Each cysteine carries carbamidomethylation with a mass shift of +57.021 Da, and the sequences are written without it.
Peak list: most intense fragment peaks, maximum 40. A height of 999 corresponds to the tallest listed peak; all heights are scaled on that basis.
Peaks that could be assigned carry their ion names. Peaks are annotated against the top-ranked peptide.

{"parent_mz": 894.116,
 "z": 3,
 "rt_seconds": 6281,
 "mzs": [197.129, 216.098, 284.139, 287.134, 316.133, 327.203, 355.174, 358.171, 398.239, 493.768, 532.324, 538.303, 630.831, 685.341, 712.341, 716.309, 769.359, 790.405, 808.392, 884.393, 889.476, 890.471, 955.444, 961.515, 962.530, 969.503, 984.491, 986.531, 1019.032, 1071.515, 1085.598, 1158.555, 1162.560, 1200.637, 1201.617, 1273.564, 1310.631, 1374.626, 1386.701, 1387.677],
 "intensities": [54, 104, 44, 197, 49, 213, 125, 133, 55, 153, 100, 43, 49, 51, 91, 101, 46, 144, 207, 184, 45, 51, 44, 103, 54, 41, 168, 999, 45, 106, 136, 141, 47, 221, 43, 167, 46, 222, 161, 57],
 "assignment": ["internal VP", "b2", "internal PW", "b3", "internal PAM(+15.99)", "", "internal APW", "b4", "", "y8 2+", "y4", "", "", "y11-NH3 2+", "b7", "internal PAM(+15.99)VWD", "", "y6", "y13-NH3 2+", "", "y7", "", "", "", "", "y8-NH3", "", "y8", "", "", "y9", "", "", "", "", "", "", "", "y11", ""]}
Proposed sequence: SQAAPWAPAPAM(+15.99)VWDVPVEEFPLR (confidence 0.90)
Modified residues: oxidation on M12
Molecular formula: C125H182N30O34S
Calculated monoisotopic mass: 2679.3155 Da
Share of listed intensity explained: 58%
Bond coverage: 10 of 23
Protein: Zinc finger protein 74 (ZNF74, Q16587)
Protein positions: 159-182
Taxon: Homo sapiens
Observed mass: 2679.326 Da
Residues the ladder does not order: S1-Q2, P5-A7, P8-V13, W14-D15, F21-R24

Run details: Sample source (organism): Homo sapiens. The proteins underwent trypsin digestion. How were the ions fragmented? By HCD.